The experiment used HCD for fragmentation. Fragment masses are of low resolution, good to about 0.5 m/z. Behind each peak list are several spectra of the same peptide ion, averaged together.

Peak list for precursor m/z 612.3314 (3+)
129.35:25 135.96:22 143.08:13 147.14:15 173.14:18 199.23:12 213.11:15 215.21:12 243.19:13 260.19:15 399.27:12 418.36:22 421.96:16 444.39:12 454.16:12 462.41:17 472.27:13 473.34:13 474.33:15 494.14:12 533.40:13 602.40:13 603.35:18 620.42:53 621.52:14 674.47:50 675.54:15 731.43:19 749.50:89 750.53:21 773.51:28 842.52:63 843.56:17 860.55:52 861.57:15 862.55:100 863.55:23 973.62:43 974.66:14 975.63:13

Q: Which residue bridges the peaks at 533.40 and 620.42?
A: For a gap of 87.02, the match is serine (S), with residue mass 87.03.

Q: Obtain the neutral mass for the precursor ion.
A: Evaluating 3 × (m/z − 1.00728) gives 1833.972 Da.

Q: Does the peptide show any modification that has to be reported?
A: Nope.

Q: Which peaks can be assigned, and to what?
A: 147.14 is y1, 260.19 is y2, 418.36 is y4, 533.40 is y5, 620.42 is y6, 749.50 is y7, 862.55 is y8, 462.41 is b4, 674.47 is b6, 773.51 is b7, 860.55 is b8, 973.62 is b9, 602.40 is y6-H2O, 603.35 is y6-NH3, 444.39 is b4-H2O, 842.52 is b8-H2O, 421.96 is b8-H2O++, 621.52 is y6 isotope, 675.54 is b6 isotope, 750.53 is y7 isotope, 843.56 is b8-H2O isotope, 861.57 is b8 isotope, 863.55 is y8 isotope, 974.66 is b9 isotope

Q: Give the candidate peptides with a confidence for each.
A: KFVSPDVSILESDSAIK
Confidence in the match: 0.99

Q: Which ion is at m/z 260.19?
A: It is y2 at m/z 260.19: the last 2 residues (IK), charge 1+.